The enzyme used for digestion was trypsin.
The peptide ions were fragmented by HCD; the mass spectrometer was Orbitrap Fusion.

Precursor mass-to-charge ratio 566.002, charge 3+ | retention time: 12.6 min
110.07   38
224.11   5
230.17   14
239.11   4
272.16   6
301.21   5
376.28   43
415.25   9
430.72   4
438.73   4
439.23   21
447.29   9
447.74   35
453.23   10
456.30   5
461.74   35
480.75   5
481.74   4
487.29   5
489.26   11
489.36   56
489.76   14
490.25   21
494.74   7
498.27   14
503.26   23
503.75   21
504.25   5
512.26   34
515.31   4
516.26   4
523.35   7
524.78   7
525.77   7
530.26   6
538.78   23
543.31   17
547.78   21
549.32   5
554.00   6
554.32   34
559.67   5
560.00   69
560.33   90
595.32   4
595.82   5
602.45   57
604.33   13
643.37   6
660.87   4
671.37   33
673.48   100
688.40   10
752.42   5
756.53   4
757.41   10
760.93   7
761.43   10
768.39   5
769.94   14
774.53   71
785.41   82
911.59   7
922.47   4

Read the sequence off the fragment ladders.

Since the precursor at m/z 566.002 has charge 3+, its neutral mass is 1694.984 Da.

Here is the y series, read from the C-terminus and starting from water plus a proton (19.018):
y1 376.28: +357.26 = K(+229.16)
y2 489.36: +113.08 = L/I
y3 602.45: +113.09 = L/I
y4 673.48: +71.03 = A
y5 774.53: +101.05 = T
y6 911.59: +137.06 = H
Whole peptide (MH+) minus the last y ion: 784.40 = a stretch that the mass alone does not identify

b series from the N-terminal end, starting value H+ (1.007):
b1 301.21: +300.20 = A with the terminal +229.16
b2 415.25: +114.04 = N
b3 543.31: +128.06 = Q
b4 671.37: +128.06 = Q
b5 785.41: +114.04 = N
b6 922.47: +137.06 = H

The spectrum matches [+229.1629]-ANQQNHTALLK[+229.1629], whose calculated mass is 1694.983 Da. Note that the steps do not separate L from I.

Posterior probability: 99%
Explained peaks:
110.07  H immonium
230.17  cleaved tag
239.11  internal HT
301.21  b1
376.28  y1
415.25  b2
447.29  y6-H2O²⁺
453.23  b6-NH3²⁺
456.30  y6²⁺
461.74  b6²⁺
489.36  y2
503.26  b7-H2O²⁺
503.75  b7-NH3²⁺
512.26  b7²⁺
515.31  a3
538.78  b8-H2O²⁺
543.31  b3
547.78  b8²⁺
560.00  prec-H2O³⁺
560.33  prec-NH3³⁺
595.32  b9-H2O²⁺
595.82  b9-NH3²⁺
602.45  y3
604.33  b9²⁺
643.37  a4
660.87  b10²⁺
671.37  b4
673.48  y4
756.53  y5-H2O
757.41  a5
768.39  b5-NH3
774.53  y5
785.41  b5
911.59  y6
922.47  b6